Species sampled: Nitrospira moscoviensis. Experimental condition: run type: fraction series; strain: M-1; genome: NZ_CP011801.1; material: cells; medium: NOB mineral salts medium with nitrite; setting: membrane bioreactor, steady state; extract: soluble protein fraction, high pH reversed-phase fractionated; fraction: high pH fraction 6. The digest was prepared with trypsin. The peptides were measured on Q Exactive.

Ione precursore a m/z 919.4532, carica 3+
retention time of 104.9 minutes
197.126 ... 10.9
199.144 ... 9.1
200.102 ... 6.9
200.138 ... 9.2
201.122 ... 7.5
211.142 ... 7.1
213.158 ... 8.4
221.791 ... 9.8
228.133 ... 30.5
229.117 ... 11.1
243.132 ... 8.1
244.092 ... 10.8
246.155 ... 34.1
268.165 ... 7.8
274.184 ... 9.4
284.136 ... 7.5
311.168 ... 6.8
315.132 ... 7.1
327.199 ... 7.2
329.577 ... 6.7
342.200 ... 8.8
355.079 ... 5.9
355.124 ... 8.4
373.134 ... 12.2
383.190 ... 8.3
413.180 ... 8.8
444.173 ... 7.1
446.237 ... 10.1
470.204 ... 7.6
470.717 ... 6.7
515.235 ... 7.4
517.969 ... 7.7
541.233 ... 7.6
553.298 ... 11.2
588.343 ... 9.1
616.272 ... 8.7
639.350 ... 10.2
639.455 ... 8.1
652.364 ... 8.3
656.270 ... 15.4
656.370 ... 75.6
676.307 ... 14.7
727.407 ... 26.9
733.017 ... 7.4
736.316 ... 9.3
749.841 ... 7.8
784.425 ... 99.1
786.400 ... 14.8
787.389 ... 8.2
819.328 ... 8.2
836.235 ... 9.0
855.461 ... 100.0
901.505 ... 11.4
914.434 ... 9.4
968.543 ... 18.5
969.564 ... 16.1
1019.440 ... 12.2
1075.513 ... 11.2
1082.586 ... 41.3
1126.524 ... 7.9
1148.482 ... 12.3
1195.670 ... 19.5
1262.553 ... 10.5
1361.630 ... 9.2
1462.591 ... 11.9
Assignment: DAGPWEYSLEGADAVINLAGAPIAEAR (firm)
Modifications: none; Molecular formula: C122H186N32O41; Theoretical neutral mass: 2755.3453 Da; Share of listed intensity explained: 64%; Bonds covered: 15 of 26; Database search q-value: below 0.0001; From protein: Epimerase family protein YfcH (NITMOv2_0139, A0A0K2G6U5); Location: 54-80; Taxon: Nitrospira moscoviensis; Precursor neutral mass: 2755.338 Da
Peak assignments: 246.155 [y2+]; 446.237 [y4+]; 656.370 [y6+]; 727.407 [y7+]; 784.425 [y8+]; 855.461 [y9+]; 968.543 [y10+]; 1082.586 [y11+]; 1195.670 [y12+]; 244.092 [b3+]; 656.270 [b6+]; 819.328 [b7+]; 1019.440 [b9+]; 1148.482 [b10+]; 1462.591 [b14+]; 639.350 [y6-NH3+]; 200.102 [int. AGA]; 200.138 [int. IN-CO]; 201.122 [int. SL]; 211.142 [int. PI]; 213.158 [int. VI]; 228.133 [int. IN]; 243.132 [int. LE]; 284.136 [int. PW]; 327.199 [int. VIN]; 373.134 [int. EGAD]; 413.180 [int. PWE]